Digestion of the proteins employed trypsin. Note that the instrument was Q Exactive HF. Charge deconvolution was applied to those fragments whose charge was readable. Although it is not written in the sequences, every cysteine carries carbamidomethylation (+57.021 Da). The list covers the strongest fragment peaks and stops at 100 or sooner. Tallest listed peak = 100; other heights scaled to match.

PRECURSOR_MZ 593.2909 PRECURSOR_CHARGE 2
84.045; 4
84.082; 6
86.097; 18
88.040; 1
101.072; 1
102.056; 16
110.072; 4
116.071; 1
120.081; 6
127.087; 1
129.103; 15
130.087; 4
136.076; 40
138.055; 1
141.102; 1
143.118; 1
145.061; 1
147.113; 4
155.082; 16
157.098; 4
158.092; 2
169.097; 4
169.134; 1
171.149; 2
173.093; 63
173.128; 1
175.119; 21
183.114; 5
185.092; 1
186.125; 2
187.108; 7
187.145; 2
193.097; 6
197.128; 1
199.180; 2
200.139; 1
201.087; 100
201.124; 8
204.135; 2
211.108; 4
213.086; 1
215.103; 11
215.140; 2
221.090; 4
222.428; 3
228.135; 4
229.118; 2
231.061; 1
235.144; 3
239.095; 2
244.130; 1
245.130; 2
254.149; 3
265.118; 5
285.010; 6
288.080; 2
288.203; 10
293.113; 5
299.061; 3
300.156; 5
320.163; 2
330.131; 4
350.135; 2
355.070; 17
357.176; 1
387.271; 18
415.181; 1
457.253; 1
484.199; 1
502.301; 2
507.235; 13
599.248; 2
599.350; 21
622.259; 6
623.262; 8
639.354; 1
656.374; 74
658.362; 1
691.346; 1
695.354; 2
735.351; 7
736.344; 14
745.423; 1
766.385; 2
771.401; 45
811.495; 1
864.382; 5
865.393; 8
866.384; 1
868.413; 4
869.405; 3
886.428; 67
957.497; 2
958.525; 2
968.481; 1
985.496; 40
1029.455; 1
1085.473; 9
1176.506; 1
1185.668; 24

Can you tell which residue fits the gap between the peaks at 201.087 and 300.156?
The step is 99.069; valine (V) has residue mass 99.068 and matches it.

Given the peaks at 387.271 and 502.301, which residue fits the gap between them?
Observed difference: 115.030. Matching residue: aspartate (D). Residue mass: 115.027.

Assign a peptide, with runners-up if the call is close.
AEVDDGPDVLR, probability 0.99

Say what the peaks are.
- 84.045: imm(E-H2O)
- 86.097: imm(L/I)
- 88.040: imm(D)
- 102.056: imm(E)
- 127.087: int. GP-CO
- 155.082: int. GP
- 158.092: y1-NH3
- 173.093: a2
- 175.119: y1
- 185.092: int. PD-CO
- 187.108: int. VD-CO
- 201.087: b2
- 201.124: int. EV-CO
- 211.108: int. EV-H2O
- 213.086: int. PD
- 215.103: int. VD
- 229.118: int. EV
- 231.061: int. DD
- 288.203: y2
- 300.156: b3
- 330.131: int. VDD
- 387.271: y3
- 415.181: b4
- 502.301: y4
- 599.350: y5
- 656.374: y6
- 771.401: y7
- 868.413: y8-H2O
- 869.405: y8-NH3
- 886.428: y8
- 985.496: y9

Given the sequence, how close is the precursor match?
Compared with the calculated m/z (593.2909), the error amounts to -0.1 ppm.

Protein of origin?
Protein transport protein SEC23 (SMACR_04008, A0A8S8ZPE0), residues 539 to 549.